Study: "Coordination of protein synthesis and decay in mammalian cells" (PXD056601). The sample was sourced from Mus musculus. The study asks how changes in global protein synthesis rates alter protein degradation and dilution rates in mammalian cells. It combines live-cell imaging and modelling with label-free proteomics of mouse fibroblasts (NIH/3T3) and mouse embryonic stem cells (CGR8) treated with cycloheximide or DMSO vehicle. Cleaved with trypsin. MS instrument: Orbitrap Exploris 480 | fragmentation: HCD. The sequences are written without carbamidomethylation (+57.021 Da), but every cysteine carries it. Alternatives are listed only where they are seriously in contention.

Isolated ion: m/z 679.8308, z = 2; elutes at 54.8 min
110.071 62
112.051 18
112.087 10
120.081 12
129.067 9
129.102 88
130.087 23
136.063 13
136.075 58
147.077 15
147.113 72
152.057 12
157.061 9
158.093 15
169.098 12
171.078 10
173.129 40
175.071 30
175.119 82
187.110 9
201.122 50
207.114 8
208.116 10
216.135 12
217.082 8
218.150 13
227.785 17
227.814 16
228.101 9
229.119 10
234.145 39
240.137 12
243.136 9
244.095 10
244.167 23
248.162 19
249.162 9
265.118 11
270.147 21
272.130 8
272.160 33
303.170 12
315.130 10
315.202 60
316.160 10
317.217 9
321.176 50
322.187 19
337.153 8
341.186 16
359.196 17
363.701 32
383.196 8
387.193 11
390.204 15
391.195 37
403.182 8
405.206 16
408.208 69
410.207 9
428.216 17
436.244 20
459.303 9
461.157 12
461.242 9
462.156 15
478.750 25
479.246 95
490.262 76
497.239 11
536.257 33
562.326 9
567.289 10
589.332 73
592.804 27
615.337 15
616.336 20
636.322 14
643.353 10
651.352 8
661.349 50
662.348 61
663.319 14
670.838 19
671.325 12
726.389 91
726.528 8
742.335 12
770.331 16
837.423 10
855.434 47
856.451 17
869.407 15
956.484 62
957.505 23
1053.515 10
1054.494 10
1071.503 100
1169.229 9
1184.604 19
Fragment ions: y1 +R 175.12, y3 +SE 391.20, y4 +V 490.26, y5 +V 589.33, y6 +H 726.39, y6²⁺ 363.70, y7 +E 855.43, y7²⁺ 428.22, y8 +T 956.48, y8²⁺ 478.75, y9 +D 1071.50, y9²⁺ 536.26, y10 +I 1184.60, y10²⁺ 592.80, y11²⁺ +S 636.32, b2 +SS 175.07, b4 +ID 403.18, b7 +TEH 770.33, b8 +V 869.41, y1-NH3 158.09, y7-H2O 837.42, y9-H2O 1053.52, y9-NH3 1054.49, b2-H2O 157.06, b3-H2O 270.15, a2 147.08, a7 742.34, precursor-H2O²⁺ 670.84, precursor-NH3²⁺ 671.33, H immonium 110.07, R-NH3 immonium 112.09
Possible identities:
* SSIDTEHVVSER (prob. 99%)
Monoisotopic mass: 1357.6474 Da
Mass error: -0.2 ppm
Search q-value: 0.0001
Protein match: A-kinase anchor protein 9 (Akap9, Q70FJ1)
Residues: 1602-1613
Taxon: Mus musculus
Observed mass: 1357.647 Da